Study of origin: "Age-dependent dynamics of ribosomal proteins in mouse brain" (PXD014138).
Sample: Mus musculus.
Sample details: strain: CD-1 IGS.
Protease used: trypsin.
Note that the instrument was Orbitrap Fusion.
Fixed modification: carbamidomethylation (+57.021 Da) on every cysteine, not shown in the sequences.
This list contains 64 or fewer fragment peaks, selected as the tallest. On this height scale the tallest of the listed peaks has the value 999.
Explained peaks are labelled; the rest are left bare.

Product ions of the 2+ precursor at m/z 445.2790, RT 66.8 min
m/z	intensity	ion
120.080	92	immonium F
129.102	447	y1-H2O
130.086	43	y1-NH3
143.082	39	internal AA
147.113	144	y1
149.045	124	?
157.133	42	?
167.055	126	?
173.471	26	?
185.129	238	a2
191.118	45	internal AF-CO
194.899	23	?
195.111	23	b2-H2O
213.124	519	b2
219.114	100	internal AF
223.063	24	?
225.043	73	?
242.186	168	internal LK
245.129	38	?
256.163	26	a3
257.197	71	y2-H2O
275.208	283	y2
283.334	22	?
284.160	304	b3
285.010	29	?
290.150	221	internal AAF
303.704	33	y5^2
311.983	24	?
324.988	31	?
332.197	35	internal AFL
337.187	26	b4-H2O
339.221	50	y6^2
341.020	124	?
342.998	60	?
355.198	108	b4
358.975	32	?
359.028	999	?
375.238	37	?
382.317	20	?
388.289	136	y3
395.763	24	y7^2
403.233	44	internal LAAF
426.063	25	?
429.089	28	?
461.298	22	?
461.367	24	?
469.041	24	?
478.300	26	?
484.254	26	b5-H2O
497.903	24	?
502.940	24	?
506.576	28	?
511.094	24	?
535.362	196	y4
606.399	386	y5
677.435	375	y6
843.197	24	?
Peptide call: [+27.9949]-ALAAFLKK, 0.85
Monoisotopic mass: 888.5433 Da | Error: +0.2 ppm | Share of listed intensity explained: 66% | Cleavages seen: 7 of 7 | Organism: Mus musculus | Order not shown by the fragments: none